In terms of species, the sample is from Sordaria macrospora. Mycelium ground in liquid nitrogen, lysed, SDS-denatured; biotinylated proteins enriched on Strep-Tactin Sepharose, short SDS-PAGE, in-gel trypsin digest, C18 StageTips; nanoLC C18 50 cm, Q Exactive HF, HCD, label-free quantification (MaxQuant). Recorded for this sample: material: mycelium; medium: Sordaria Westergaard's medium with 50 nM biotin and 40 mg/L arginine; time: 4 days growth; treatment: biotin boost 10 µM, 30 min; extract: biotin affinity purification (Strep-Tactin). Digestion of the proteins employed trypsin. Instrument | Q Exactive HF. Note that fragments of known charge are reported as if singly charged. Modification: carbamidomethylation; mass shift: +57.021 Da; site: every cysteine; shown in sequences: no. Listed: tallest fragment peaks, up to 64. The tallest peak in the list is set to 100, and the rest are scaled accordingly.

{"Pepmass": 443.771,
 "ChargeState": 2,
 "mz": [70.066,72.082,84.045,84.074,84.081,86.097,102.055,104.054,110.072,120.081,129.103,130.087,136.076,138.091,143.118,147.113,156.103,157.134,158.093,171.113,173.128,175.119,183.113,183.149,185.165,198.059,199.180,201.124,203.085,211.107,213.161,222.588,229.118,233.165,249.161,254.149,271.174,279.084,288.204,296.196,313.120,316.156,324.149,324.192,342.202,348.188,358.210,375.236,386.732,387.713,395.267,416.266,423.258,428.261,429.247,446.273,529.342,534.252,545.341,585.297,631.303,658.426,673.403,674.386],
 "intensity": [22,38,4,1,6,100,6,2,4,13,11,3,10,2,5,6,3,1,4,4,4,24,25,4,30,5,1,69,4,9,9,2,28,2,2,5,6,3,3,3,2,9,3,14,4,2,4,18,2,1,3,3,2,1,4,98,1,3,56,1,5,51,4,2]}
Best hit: EVLVASLR
Assignment confidence: 99%
Modified residues: none; Elemental formula: C39H71N11O12; Theoretical neutral mass: 885.5284 Da; Cleavages seen: 6 of 7; From protein: Pentafunctional AROM polypeptide (SMACR_02366, A0A8S8ZL03); Neutral mass: 885.527 Da; Order not shown by the fragments: E1-V2
Interpreted peaks: 72.082 = imm(V) | 84.045 = imm(E-H2O) | 86.097 = imm(L/I) | 102.055 = a1 | 143.118 = int. VA-CO | 158.093 = y1-NH3 | 171.113 = int. VA | 175.119 = y1 | 185.165 = int. VL-CO | 201.124 = a2 | 211.107 = b2-H2O | 213.161 = int. VL | 229.118 = b2 | 271.174 = y2-NH3 | 288.204 = y2 | 324.192 = b3-H2O | 342.202 = b3 | 358.210 = y3-NH3 | 375.236 = y3 | 423.258 = b4-H2O | 428.261 = y4-H2O | 429.247 = y4-NH3 | 446.273 = y4 | 545.341 = y5 | 658.426 = y6